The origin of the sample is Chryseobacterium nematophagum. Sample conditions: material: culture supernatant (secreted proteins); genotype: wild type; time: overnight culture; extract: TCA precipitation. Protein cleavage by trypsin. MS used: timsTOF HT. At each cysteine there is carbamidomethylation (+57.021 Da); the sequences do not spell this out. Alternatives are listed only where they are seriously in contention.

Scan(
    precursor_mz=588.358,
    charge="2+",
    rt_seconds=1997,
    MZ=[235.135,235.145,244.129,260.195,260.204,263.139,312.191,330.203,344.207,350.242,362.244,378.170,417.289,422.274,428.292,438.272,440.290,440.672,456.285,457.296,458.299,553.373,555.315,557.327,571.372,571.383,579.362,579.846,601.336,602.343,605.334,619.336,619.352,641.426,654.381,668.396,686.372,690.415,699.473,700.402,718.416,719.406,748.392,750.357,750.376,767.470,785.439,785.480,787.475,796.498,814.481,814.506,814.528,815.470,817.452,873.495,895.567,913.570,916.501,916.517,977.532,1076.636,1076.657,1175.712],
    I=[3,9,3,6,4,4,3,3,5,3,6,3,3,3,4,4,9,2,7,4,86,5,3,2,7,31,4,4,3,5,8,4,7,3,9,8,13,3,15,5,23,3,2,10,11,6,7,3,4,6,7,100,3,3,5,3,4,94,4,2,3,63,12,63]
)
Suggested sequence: VYVDKIPTLK
Confidence in the match: 0.99
Close rivals: none found
PTMs: none | Elemental formula: C56H94N12O15 | Matched intensity: 75% | Cleavages seen: 8 of 9 | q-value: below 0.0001 | Protein match: L-type lectin-like domain-containing protein (D1632_17705, A0A3M7L9A3) | Organism: Chryseobacterium nematophagum | Observed mass: 1174.701 Da | Order not fixed by the main ion series: L9-K10
Marked peaks: a2 235.145, internal DK 244.129, y2 260.195, b2 263.139, internal IPT 312.191, y6^2+ 350.242, internal YVD 378.170, y4-H2O 440.290, internal VDKI 456.285, y8^2+ 457.296, y4 458.299, y5-H2O 553.373, y5 571.383, precursor-NH3^2+ 579.846, b5 605.334, y6 699.473, b6-H2O 700.402, b6 718.416, a7 787.475, y7-H2O 796.498, y7 814.506, b7 815.470, y8-H2O 895.567, y8 913.570, b8 916.517, y9 1076.636, precursor 1175.712